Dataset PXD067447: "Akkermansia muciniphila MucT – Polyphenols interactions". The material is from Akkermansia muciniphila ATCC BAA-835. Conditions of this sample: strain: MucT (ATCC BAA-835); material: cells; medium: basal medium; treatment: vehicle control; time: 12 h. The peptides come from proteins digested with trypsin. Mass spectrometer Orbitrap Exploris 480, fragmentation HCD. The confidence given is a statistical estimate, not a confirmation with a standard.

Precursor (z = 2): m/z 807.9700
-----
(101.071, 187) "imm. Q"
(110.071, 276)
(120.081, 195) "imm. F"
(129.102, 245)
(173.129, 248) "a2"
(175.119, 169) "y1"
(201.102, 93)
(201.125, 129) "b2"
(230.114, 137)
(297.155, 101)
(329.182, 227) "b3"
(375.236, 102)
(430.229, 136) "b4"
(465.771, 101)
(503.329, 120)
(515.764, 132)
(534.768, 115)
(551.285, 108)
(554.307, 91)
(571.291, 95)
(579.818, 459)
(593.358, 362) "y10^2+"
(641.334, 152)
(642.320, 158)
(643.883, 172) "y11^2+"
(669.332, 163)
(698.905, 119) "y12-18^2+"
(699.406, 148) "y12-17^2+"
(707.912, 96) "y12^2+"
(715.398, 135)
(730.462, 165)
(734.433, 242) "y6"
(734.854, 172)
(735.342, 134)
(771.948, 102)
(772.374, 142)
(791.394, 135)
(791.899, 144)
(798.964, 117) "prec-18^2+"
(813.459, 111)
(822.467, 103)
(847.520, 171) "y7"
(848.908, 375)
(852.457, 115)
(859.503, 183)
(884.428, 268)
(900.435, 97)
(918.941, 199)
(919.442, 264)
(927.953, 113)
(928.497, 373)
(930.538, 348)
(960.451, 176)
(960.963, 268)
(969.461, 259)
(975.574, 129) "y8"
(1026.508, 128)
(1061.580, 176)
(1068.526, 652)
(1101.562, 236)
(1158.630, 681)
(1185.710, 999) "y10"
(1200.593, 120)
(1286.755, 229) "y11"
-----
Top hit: SIQTPLQLGNFLKR
Est. probability: 0.99
Other possibilities: -
Mods: none
Formula: C73H123N21O20
Theoretical neutral mass: 1613.9253 Da
Taxon: Akkermansia muciniphila
Residues whose order the peaks leave open: S1-I2, P5-L6, G9-K13
Another precursor seems to contribute: VERGEAPLFNSHMLDASTLPMAENLKLSR [z=4] - y3 375.236, y4 503.329, b6 642.320, y6 730.462, b8 852.457, y7 859.503, y8 930.538, y9 1061.580, y10 1158.630, b11 1200.593